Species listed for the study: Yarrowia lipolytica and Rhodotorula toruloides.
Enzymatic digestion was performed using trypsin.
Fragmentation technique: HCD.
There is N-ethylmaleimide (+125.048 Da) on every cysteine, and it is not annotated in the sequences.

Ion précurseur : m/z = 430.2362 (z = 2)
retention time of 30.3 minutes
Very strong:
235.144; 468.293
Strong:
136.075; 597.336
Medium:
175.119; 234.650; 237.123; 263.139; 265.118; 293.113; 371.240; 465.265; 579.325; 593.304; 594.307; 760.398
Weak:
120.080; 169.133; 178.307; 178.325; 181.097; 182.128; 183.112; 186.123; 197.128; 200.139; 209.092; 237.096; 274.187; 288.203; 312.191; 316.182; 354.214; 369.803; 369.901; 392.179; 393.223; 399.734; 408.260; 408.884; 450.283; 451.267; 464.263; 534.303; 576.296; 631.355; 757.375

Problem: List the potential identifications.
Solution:
1) VYEPPVR: 99%

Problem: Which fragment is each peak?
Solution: 468.293 = y4+, 235.144 = a2+, 136.075 = imm(Y), 597.336 = y5+, 760.398 = y6+, 263.139 = b2+, 234.650 = y4++, 175.119 = y1+, 579.325 = y5-H2O+, 371.240 = y3+, 265.118 = YE-CO internal, 293.113 = YE internal, 451.267 = y4-NH3+, 450.283 = y4-H2O+, 169.133 = PV-CO internal, 392.179 = b3+, 274.187 = y2+, 354.214 = y3-NH3+, 197.128 = PV internal

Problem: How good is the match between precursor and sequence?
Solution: Theory gives m/z 430.2373; the error is then -2.4 ppm.

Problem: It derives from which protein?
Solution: Eukaryotic peptide chain release factor GTP-binding subunit (Rt10032_c12g4733, A0A511KLG2, Rhodotorula toruloides), residues 435 to 441 (other genes whose proteins hold it: 2).

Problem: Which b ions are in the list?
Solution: b2 and b3.